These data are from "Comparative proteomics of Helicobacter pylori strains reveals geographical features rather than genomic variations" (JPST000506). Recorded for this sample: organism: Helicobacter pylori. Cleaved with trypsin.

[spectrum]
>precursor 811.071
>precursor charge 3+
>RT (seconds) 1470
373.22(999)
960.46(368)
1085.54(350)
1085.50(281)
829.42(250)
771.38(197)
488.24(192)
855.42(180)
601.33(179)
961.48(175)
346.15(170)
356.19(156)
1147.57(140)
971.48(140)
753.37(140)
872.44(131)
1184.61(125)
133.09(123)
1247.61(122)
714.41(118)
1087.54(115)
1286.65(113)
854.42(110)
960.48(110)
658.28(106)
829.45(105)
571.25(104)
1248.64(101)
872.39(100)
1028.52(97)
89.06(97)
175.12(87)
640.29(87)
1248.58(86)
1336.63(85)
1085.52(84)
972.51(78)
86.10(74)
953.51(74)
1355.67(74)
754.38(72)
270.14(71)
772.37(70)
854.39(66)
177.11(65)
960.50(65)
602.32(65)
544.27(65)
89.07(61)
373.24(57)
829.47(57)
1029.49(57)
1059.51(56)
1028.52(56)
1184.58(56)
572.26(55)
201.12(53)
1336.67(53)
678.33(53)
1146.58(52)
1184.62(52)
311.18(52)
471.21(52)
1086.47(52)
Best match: (-17.03)-QPHPQSLTVGGVTSVMDILDPTR (confidence 0.99)
Calculated mass: 2430.2213 Da
Neutral mass: 2430.191 Da
Order not shown by the fragments: Q1-H3, P4-S6, S14-V15, P21-T22
Fragment matches: y_1 = 175.12 | int(SL) = 201.12 | b_3 = 346.15 | y_3-NH3 = 356.19 | y_3 = 373.22 | y_4 = 488.24 | y_5 = 601.33 | b_6-H2O = 640.29 | b_6 = 658.28 | b_14-NH3++ = 678.33 | y_6 = 714.41 | b_7-H2O = 753.37 | b_7 = 771.38 | y_7 = 829.45 | b_8-H2O = 854.42 | b_8 = 872.44 | y_8 = 960.48 | b_9 = 971.48 | b_19++ = 972.51 | b_10 = 1028.52 | b_11 = 1085.54 | y_10 = 1146.58 | b_12 = 1184.61 | y_11 = 1247.61 | b_14-NH3 = 1355.67